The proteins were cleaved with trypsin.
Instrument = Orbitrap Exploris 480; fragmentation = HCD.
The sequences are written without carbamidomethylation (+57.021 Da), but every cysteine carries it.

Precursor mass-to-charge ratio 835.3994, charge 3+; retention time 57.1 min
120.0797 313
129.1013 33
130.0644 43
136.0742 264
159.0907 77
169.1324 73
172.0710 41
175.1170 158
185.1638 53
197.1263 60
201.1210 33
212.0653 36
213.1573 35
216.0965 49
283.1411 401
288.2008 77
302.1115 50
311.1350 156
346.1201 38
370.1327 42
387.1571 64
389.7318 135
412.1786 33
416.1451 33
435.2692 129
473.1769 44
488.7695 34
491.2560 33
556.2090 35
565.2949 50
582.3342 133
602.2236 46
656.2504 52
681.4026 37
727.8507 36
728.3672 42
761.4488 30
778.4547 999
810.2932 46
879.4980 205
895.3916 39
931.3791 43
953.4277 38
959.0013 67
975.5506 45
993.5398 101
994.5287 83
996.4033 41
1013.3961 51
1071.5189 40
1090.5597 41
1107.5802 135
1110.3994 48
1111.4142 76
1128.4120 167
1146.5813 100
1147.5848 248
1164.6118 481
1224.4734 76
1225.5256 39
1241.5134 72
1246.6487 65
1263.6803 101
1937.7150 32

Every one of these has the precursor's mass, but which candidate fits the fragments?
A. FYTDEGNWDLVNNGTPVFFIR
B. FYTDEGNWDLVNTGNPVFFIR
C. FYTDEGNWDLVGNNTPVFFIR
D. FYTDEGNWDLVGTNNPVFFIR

C fits best. For the b and y ions, the match counts are 16 for A, 15 for B, 18 for C and 16 for D.

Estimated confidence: confident
Ion assignments:
m/z 120.0797: imm(F)
m/z 136.0742: imm(Y)
m/z 159.0907: imm(W)
m/z 169.1324: PV-CO internal
m/z 172.0710: GN internal
m/z 175.1170: y1
m/z 185.1638: LV-CO internal
m/z 197.1263: PV internal
m/z 213.1573: LV internal
m/z 216.0965: NT internal
m/z 283.1411: a2
m/z 288.2008: y2
m/z 302.1115: WD internal
m/z 311.1350: b2
m/z 346.1201: TDE internal
m/z 387.1571: GNNT internal
m/z 389.7318: y6^2+
m/z 412.1786: b3
m/z 435.2692: y3
m/z 473.1769: GNWD internal
m/z 488.7695: y8-NH3^2+
m/z 582.3342: y4
m/z 656.2504: b5
m/z 681.4026: y5
m/z 778.4547: y6
m/z 810.2932: b7-NH3
m/z 879.4980: y7
m/z 975.5506: y8-H2O
m/z 993.5398: y8
m/z 1013.3961: b8
m/z 1090.5597: y9-NH3
m/z 1107.5802: y9
m/z 1110.3994: b9-H2O
m/z 1111.4142: b9-NH3
m/z 1128.4120: b9
m/z 1146.5813: y10-H2O
m/z 1147.5848: y10-NH3
m/z 1164.6118: y10
m/z 1224.4734: b10-NH3
m/z 1241.5134: b10
m/z 1246.6487: y11-NH3
m/z 1263.6803: y11